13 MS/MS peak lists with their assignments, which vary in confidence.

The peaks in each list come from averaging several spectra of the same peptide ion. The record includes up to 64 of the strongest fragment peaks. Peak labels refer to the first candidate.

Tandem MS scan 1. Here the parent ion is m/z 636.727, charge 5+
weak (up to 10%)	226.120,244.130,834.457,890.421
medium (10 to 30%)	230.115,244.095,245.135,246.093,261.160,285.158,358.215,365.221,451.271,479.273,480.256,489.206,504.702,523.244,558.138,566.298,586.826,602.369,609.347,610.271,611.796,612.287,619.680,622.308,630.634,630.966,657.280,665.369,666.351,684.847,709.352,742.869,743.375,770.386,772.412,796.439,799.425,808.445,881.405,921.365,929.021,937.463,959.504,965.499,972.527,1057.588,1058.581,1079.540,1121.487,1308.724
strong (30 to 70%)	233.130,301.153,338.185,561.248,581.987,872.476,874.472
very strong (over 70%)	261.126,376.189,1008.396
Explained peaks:
796.439: y8
959.504: y9
480.256: y9(2+)
1058.581: y10
1308.724: y12
808.445: y15(2+)
872.476: y17(2+)
581.987: y17(3+)
929.021: y18(2+)
619.680: y18(3+)
666.351: b6
Possible identities:
- AMVQHVID[+43.9898]AANELGAAHVHLVYGHGGDLLK (confidence 90%)
Mods: carboxylation on D8
Intensity explained: 16%
Residues the ladder does not order: A1-V6, I7-E12, G14-A15, A16-V18, H19-L20, G23-K30

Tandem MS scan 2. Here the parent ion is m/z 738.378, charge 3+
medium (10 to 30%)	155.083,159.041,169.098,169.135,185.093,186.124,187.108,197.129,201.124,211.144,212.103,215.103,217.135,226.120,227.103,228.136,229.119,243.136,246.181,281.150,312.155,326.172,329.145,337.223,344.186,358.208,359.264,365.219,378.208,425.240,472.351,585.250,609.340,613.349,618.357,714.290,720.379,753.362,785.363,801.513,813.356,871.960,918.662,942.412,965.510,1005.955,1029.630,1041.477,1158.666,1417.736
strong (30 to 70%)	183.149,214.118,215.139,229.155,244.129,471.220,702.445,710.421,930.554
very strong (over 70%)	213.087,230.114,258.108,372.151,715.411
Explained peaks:
246.181: y2
359.264: y3
472.351: y4
702.445: y6
801.513: y7
930.554: y8
1029.630: y9
1158.666: y10
1417.736: y13
871.960: y16(2+)
159.041: b1
258.108: b2
372.151: b3
471.220: b4
229.155: y2-NH3
230.114: a2
312.155: internal VPD
326.172: internal PDI
344.186: internal TEI
425.240: internal VPDI
585.250: internal PDIGSD
Possible identities:
- [+43.0058]-DVNVPDIGSDEVEVTEILVK (confidence 99%)
Mods: carbamylation on the N-terminus
Intensity explained: 42%
Residues the ladder does not order: P5-I7, G8-D10, T15-E16, V19-K20

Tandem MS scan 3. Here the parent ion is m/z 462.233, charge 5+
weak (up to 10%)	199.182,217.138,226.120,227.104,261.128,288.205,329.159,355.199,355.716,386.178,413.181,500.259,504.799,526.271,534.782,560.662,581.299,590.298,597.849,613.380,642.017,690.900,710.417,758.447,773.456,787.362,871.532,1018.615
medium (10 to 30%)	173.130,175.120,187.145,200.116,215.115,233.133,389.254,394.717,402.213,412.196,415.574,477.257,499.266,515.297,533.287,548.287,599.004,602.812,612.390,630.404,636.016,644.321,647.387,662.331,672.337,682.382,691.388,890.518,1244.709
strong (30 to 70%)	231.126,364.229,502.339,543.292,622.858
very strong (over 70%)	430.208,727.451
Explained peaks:
175.120: y1
288.205: y2
389.254: y3
502.339: y4
630.404: y5
727.451: y6
364.229: y6(2+)
890.518: y7
1018.615: y8
1244.709: y10
622.858: y10(2+)
415.574: y10(3+)
612.390: y5-H2O
355.716: y6-NH3(2+)
355.199: internal PEK
Possible identities:
- EMLLDAM[+15.9949]ENPEKYPQLTIR (confidence 85%)
- EM[+15.9949]LLDAMENPEKYPQLTIR (confidence 15%)
Mods: oxidation on M7
Intensity explained: 34%
Residues the ladder does not order: E1-N9, P10-E11

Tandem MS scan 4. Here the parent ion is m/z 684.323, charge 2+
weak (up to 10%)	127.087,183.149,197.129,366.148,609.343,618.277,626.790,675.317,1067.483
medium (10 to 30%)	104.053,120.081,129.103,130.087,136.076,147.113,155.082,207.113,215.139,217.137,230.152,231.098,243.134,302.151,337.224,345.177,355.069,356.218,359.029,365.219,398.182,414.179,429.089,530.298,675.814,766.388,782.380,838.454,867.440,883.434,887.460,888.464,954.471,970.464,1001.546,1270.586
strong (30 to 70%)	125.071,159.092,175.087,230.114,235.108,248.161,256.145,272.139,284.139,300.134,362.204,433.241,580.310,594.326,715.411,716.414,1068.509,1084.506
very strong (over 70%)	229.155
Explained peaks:
147.113: y1
248.161: y2
362.204: y3
433.241: y4
580.310: y5
782.380: y6
883.434: y7
970.464: y8
1084.506: y9
1270.586: y10
284.139: b2
398.182: b3
129.103: y1-H2O
130.087: y1-NH3
230.152: y2-H2O
345.177: y3-NH3
1067.483: y9-NH3
626.790: y10-H2O(2+)
256.145: a2
675.317: prec-H2O(2+)
675.814: prec-NH3(2+)
120.081: immonium F
159.092: immonium W
Possible identities:
- PWNSTW[+15.9949]FANTK (confidence 85%)
- PW[+15.9949]NSTWFANTK (confidence 10%)
Mods: oxidation on W6
Intensity explained: 39%
Residues the ladder does not order: none

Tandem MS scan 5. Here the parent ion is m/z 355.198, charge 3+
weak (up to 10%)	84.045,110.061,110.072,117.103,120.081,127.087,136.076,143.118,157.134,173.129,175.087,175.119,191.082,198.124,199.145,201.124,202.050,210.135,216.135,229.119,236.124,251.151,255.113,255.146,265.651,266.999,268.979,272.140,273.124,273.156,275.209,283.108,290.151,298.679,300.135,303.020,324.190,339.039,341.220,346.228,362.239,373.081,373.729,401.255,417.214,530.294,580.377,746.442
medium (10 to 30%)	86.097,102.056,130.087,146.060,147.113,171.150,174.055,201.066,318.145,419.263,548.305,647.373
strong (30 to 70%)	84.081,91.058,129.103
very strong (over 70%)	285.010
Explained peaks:
147.113: y1
275.209: y2
362.239: y3
419.263: y4
210.135: y4(2+)
548.305: y5
647.373: y6
324.190: y6(2+)
746.442: y7
373.729: y7(2+)
318.145: b2
417.214: b3
129.103: y1-H2O
130.087: y1-NH3
401.255: y4-H2O
530.294: y5-H2O
265.651: y5-H2O(2+)
300.135: b2-H2O
290.151: a2
255.146: internal GSK-H2O
273.156: internal GSK
84.045: immonium E-H2O
84.081: immonium K-NH3
102.056: immonium E
Possible identities:
- VW[+31.9898]VVEGSKK (confidence 99%)
Mods: dioxidation on W2
Intensity explained: 42%
Residues the ladder does not order: V1-W2

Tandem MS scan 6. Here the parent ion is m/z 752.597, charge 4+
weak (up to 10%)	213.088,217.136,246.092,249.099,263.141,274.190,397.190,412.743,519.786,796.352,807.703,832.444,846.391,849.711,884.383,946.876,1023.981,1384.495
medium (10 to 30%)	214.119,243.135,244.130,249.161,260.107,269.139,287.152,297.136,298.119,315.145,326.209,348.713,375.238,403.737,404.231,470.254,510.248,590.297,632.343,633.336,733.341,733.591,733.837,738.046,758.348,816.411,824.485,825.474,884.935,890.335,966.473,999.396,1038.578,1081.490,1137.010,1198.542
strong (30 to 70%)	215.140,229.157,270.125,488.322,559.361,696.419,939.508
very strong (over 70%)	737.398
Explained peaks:
274.190: y2
375.238: y3
488.322: y4
559.361: y5
696.419: y6
348.713: y6(2+)
824.485: y7
412.743: y7(2+)
939.508: y8
470.254: y8(2+)
1038.578: y9
519.786: y9(2+)
315.145: b2
403.737: y7-H2O(2+)
404.231: y7-NH3(2+)
297.136: b2-H2O
298.119: b2-NH3
397.190: b3-NH3
510.248: b4-H2O
884.383: b7-H2O
999.396: b8-H2O
287.152: a2
214.119: internal VN
215.140: internal IT
246.092: internal NM
260.107: internal MQ
Possible identities:
- QWVNMQDDYHCIYC[+57.0215]IVDQHAITVR (confidence 90%)
Mods: carbamidomethylation on C14
Intensity explained: 48%
Residues the ladder does not order: Q1-W2, V3-I15, V23-R24

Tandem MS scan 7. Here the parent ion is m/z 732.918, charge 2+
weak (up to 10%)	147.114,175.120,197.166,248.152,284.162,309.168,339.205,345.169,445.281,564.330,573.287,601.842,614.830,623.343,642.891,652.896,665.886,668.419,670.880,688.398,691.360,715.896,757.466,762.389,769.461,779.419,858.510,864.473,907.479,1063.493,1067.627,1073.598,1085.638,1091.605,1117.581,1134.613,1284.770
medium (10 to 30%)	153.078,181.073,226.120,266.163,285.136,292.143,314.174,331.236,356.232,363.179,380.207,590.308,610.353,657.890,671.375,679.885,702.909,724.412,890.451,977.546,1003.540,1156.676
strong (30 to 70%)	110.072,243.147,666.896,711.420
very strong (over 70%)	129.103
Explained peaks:
331.236: y3
445.281: y4
757.466: y7
858.510: y8
1085.638: y10
1156.676: y11
1284.770: y12
642.891: y12(2+)
181.073: b1
309.168: b2
380.207: b3
779.419: b7
907.479: b8
1134.613: b10
688.398: b12(2+)
1067.627: y10-H2O
292.143: b2-NH3
363.179: b3-NH3
590.308: b5-NH3
691.360: b6-NH3
762.389: b7-NH3
890.451: b8-NH3
1003.540: b9-NH3
1117.581: b10-NH3
623.343: b11-NH3(2+)
679.885: b12-NH3(2+)
153.078: a1
724.412: prec-NH3(2+)
243.147: internal NK
356.232: internal INK
110.072: immonium H
Possible identities:
- [+43.0058]-HKANLTAQINKLA (confidence 98%)
Mods: carbamylation on the N-terminus
Intensity explained: 47%
Residues the ladder does not order: N4-L5, K11-L12

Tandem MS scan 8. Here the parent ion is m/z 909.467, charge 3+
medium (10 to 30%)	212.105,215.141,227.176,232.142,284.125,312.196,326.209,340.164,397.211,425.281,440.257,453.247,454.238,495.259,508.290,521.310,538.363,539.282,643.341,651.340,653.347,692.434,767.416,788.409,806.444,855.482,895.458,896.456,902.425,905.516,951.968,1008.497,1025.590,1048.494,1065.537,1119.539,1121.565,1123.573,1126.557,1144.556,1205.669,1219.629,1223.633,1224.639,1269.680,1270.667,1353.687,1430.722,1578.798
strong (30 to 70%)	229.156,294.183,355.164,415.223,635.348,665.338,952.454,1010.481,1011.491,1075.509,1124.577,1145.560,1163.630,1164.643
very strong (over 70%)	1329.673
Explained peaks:
232.142: y2
508.290: y4
692.434: y6
855.482: y7
1025.590: y9
1269.680: y11
635.348: y11(2+)
539.282: b6
806.444: b9
905.516: b10
1205.669: y11-CH4SO
1578.798: y14-H2O
902.425: y17-H2O(2+)
951.968: y18-H2O(2+)
952.454: y18-NH3(2+)
284.125: internal GEP
355.164: internal AGEP
397.211: internal GEPL
1270.667: y11 M+1
Possible identities:
- AAGEPLPAVVPAGPDN[+0.9840]PM[+15.9949]GLYALYIGR (confidence 90%)
Mods: deamidation on N16 and oxidation on M18
Intensity explained: 28%
Residues the ladder does not order: A1-L6, P7-V9, P11-N16, P17-M18, G19-L20, A22-L23, Y24-I25, G26-R27

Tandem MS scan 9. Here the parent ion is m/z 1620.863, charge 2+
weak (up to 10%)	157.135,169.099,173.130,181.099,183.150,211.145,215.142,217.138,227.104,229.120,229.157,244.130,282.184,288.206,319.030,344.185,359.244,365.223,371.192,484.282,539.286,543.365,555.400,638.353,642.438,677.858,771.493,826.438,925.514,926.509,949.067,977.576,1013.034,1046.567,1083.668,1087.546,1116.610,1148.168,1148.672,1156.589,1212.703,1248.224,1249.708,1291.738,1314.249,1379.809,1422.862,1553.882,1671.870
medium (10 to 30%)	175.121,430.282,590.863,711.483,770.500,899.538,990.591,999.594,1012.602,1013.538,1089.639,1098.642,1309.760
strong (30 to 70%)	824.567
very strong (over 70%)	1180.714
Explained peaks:
175.121: y1
288.206: y2
359.244: y3
430.282: y4
543.365: y5
642.438: y6
770.500: y7
899.538: y8
1083.668: y10
1180.714: y11
1309.760: y12
1422.862: y13
227.104: b2
1671.870: b16
1291.738: y12-H2O
926.509: y17-NH3(2+)
169.099: internal PA
215.142: internal LT
229.120: internal VE
282.184: internal PAL
371.192: internal LEQ
539.286: internal PALEQ
638.353: internal PALEQV
771.493: y7 M+1
Possible identities:
- PESLEPHIGLTPTVEAM[+15.9949]IEPALEQVLAALR (confidence 95%)
Mods: oxidation on M17
Intensity explained: 47%
Residues the ladder does not order: P1-E2, S3-A16, A21-L22

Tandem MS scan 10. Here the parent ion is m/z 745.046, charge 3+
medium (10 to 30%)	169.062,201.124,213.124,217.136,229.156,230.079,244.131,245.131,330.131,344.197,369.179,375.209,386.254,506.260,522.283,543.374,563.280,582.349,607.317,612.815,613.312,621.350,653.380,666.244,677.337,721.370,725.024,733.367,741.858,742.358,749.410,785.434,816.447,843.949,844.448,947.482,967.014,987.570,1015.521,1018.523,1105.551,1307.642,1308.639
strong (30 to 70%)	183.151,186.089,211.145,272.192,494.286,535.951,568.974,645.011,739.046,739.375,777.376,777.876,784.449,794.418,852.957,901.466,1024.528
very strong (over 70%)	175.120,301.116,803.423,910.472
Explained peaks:
175.120: y1
543.374: y4
272.192: y4(2+)
386.254: y6(2+)
987.570: y8
494.286: y8(2+)
803.423: y14(2+)
852.957: y15(2+)
910.472: y16(2+)
967.014: y17(2+)
645.011: y17(3+)
1024.528: y18(2+)
721.370: y19(3+)
186.089: b2
301.116: b3
794.418: y14-H2O(2+)
843.949: y15-H2O(2+)
844.448: y15-NH3(2+)
901.466: y16-H2O(2+)
1015.521: y18-H2O(2+)
169.062: b2-NH3
739.046: prec-H2O(3+)
739.375: prec-NH3(3+)
230.079: internal ND
Possible identities:
- ANDIDVPAALIDSEIDVLRR, carrying a potassium ion in place of a proton (+37.956 Da) at an undetermined site (confidence 90%)

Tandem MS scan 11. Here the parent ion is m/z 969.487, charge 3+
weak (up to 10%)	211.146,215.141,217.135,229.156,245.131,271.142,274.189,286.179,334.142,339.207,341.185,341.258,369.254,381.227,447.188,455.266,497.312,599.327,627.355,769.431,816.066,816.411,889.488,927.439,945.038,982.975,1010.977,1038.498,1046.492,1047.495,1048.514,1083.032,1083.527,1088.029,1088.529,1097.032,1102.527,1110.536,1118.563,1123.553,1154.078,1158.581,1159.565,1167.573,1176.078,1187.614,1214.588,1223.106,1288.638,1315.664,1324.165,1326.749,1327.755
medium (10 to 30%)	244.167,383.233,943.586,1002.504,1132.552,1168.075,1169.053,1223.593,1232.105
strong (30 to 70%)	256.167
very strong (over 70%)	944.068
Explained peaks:
244.167: y2
381.227: y3
256.167: b3
369.254: b4
497.312: b5
982.975: b18-NH3(2+)
341.258: a4
Possible identities:
- ALALQAAVEGC[+57.0215]VNHM[+15.9949]WTISCLQLHPK (confidence 55%)

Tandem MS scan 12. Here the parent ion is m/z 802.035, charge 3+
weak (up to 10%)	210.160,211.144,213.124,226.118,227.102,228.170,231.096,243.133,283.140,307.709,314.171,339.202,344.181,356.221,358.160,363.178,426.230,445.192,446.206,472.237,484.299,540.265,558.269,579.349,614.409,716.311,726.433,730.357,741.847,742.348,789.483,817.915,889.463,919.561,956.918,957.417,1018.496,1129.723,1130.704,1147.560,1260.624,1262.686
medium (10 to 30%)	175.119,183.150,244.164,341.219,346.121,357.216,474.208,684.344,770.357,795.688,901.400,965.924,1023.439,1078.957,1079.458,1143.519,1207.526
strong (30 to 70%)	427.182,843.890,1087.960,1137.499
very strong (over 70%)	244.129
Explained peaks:
175.119: y1
614.409: y5
307.709: y5(2+)
228.170: b2
357.216: b3
472.237: b4
716.311: b6
484.299: y4-NH3
726.433: y6-NH3
210.160: b2-H2O
211.144: b2-NH3
339.202: b3-H2O
Possible identities:
- KVEDEDFGYCESCGVEIGIRR (confidence 90%)
Mods: none
Intensity explained: 11%
Residues the ladder does not order: K1-V2, E5-D6, F7-E16, I17-R20

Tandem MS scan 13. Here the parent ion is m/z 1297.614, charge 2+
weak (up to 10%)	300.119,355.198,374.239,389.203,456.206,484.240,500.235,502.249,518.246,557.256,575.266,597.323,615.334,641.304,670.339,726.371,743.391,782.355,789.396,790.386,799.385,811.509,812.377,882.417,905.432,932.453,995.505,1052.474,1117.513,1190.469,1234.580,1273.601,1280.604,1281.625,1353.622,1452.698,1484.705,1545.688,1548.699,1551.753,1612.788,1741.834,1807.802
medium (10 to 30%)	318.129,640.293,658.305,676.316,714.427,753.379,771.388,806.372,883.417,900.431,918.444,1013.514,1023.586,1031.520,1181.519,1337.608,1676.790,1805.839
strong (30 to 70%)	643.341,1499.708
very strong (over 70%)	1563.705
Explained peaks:
374.239: y3
643.341: y6
806.372: y7
905.432: y8
1052.474: y9
1181.519: y10
1337.608: y12
1563.705: y14
782.355: y14(2+)
1676.790: y15
1805.839: y16
318.129: b3
518.246: b5
575.266: b6
676.316: b7
789.396: b8
918.444: b9
1031.520: b10
1117.513: y10-CH4SO
1273.601: y12-CH4SO
1499.708: y14-CH4SO
1545.688: y14-H2O
1612.788: y15-CH4SO
1741.834: y16-CH4SO
300.119: b3-H2O
500.235: b5-H2O
557.256: b6-H2O
658.305: b7-H2O
771.388: b8-H2O
900.431: b9-H2O
1013.514: b10-H2O
790.386: b8 M+1
Possible identities:
- TTDVTGTIELPEGVEM[+15.9949]VM[+31.9898]PGDNIK (confidence 99%)
Mods: oxidation on M16 and dioxidation on M18
Intensity explained: 69%
Residues the ladder does not order: T1-D3, V4-T5, P11-E12, G13-V14, P19-D21, N22-K24

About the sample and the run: The sample under study is from Escherichia coli. Ion dissociation was performed by HCD.